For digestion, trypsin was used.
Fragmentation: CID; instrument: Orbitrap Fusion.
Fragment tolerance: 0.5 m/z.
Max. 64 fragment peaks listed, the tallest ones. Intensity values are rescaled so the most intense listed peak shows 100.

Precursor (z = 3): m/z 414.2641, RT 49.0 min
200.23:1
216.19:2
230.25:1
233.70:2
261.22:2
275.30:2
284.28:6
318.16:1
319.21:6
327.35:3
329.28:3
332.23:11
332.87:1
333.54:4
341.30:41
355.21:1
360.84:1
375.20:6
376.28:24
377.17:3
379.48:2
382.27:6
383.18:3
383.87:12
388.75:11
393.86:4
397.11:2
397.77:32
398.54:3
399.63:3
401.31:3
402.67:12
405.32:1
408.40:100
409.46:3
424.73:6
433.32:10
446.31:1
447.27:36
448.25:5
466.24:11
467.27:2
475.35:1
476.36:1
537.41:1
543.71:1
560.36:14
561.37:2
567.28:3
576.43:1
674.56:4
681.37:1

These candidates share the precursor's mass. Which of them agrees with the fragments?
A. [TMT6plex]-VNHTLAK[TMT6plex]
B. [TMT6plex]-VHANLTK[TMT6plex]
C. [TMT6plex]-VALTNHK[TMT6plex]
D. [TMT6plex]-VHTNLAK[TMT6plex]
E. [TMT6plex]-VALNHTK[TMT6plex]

Pick D, [TMT6plex]-VHTNLAK[TMT6plex]. In terms of matched b and y ions, the counts are 9 for A, 7 for B, 3 for C, 13 for D and 4 for E.

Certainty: 0.99
Identified fragments: 233.70 is b2²⁺, 284.28 is b3²⁺, 329.28 is b1, 332.23 is b4-H2O²⁺, 341.30 is b4²⁺, 376.28 is y1, 377.17 is y1 iso1, 397.77 is b5²⁺, 408.40 is precursor-H2O³⁺, 433.32 is b6²⁺, 447.27 is y2, 466.24 is b2, 467.27 is b2 iso1, 560.36 is y3, 561.37 is y3 iso1, 567.28 is b3, 674.56 is y4